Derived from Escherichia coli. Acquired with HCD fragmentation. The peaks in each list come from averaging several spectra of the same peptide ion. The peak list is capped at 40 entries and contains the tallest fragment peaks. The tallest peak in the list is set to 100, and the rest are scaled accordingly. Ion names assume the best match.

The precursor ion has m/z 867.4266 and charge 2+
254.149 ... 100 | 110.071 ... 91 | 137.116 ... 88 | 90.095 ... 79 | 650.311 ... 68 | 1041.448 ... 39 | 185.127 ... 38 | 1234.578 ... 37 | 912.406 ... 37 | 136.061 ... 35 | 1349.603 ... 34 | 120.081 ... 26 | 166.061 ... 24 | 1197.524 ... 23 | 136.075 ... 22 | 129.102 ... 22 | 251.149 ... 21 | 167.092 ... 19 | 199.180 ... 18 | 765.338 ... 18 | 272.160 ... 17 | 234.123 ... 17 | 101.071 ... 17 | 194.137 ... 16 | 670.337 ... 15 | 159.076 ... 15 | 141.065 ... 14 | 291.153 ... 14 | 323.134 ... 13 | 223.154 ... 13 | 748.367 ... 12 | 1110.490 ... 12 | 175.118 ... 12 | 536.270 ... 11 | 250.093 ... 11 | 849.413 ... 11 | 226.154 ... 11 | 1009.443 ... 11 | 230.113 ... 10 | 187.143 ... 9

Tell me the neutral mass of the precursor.
1732.839 Da, the result of (m/z minus 1.00728) times 2.

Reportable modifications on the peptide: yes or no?
Yes. Reportable: a heavy SILAC label on K7 and a heavy SILAC label on R15.

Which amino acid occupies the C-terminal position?
Arginine, symbol R.

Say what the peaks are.
y1 +R(+10) = 185.127, y4 +SYT = 536.270, y5 +N = 650.311, y6 +D = 765.338, y7 +F = 912.406, y8 +E = 1041.448, y10 +GK(+8) = 1234.578, y11 +D = 1349.603, b2 +GT = 159.076, b3 +L = 272.160, b2-H2O = 141.065, b3-H2O = 254.149, int. GK(+8) = 194.137, imm. F = 120.081, imm. Y = 136.075

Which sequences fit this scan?
  GTLIDGK(+8)EFDNSYTR(+10) | confident, 99%

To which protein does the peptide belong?
FKBP-type peptidyl-prolyl cis-trans isomerase FkpA (fkpA, P45523), residues 173 to 187.

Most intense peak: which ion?
At m/z 254.149: b3-H2O, corresponding to the first 3 residues (GTL), charge 1+ after loss of water.